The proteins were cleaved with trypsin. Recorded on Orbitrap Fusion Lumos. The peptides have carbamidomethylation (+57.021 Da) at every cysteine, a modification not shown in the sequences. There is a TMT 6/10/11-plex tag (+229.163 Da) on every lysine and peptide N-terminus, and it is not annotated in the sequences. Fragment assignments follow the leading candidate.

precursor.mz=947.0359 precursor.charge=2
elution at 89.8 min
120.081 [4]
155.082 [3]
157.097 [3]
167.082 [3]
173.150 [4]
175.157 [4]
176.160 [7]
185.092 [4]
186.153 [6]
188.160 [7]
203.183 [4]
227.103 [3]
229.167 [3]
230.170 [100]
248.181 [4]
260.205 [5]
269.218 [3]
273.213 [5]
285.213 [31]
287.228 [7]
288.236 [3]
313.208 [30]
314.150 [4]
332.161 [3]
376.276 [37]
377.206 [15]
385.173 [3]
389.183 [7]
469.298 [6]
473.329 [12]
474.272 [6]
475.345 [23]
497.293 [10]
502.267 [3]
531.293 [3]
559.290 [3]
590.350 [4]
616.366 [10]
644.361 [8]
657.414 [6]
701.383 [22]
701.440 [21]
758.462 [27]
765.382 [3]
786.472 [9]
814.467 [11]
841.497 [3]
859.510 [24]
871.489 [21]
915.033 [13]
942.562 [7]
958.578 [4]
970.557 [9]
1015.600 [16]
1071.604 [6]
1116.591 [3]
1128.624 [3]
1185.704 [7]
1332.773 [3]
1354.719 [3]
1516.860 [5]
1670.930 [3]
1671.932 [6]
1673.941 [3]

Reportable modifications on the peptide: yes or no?
Yes. On the peptide: oxidation on M1.

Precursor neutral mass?
Multiplying (m/z − 1.00728) by 2 gives a neutral mass of 1892.057 Da.

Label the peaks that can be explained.
376.28: y1
475.35: y2
701.44: y4
758.46: y5
859.51: y6
958.58: y7
1015.60: y8
1185.70: y10
1332.77: y11
1516.86: y13
377.21: b1
765.38: b5
841.50: y6-H2O
497.29: b3-CH4SO
644.36: b4-CH4SO
701.38: b5-CH4SO
814.47: b6-CH4SO
871.49: b7-CH4SO
970.56: b8-CH4SO
1071.60: b9-CH4SO
1128.62: b10-CH4SO
1354.72: b12-CH4SO
915.03: parent-CH4SO++
314.15: internal PSF-H2O
332.16: internal PSF
385.17: internal TGPE
389.18: internal PSFG
502.27: internal PSFGI
559.29: internal PSFGIG
120.08: immonium F
230.17: cleaved tag

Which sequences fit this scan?
M[+15.9949]PSFGIGVTGPEVK
Confidence in the match: 0.99